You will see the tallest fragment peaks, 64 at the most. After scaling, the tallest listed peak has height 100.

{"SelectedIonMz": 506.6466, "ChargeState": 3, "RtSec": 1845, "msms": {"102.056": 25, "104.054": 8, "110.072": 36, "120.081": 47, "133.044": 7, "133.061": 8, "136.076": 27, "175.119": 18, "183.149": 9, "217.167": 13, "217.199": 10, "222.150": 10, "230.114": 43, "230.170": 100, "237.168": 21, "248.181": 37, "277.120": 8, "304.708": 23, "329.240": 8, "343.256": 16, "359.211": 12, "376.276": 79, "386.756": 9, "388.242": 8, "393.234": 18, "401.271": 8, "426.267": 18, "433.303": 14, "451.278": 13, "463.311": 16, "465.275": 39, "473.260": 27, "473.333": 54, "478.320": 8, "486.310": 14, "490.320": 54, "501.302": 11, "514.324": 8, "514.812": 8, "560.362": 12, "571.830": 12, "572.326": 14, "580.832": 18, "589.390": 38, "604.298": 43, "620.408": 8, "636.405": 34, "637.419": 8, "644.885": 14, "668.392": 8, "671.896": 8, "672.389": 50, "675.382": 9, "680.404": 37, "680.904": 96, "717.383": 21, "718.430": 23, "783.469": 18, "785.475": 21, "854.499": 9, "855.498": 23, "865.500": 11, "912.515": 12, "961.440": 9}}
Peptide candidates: {"(+229.16)-GRPIFEVNK(+229.16)": "near certain"}
Modified residues: a TMT 6/10/11-plex tag on the N-terminus and a TMT 6/10/11-plex tag on K9; Theoretical neutral mass: 1516.9131 Da; Precursor error: +3.2 ppm; Share of listed intensity explained: 36%; Backbone bonds with an ion: 6 of 8; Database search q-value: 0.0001; Neutral mass: 1516.918 Da; Order taken from the database: G1-R2, P3-I4
Interpreted peaks: 230.170 is whole tag; 376.276 is y1; 490.320 is y2; 120.081 is imm(F); 465.275 is b6++; 589.390 is y3; 636.405 is b4-NH3; 102.056 is imm(E); 718.430 is y4; 426.267 is b2-NH3; 783.469 is b5-NH3; 571.830 is b8++; 912.515 is b6-NH3; 865.500 is y5; 222.150 is b2++; 514.812 is b7++

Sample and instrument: The sample analysed here came from Rattus norvegicus. Sample conditions: material: adenohypophysis; multiplexed conditions: negative control and GnRH (gonadorelin) treated. Digest: trypsin. Tandem mass spectra were obtained on Q Exactive HF by means of HCD fragmentation.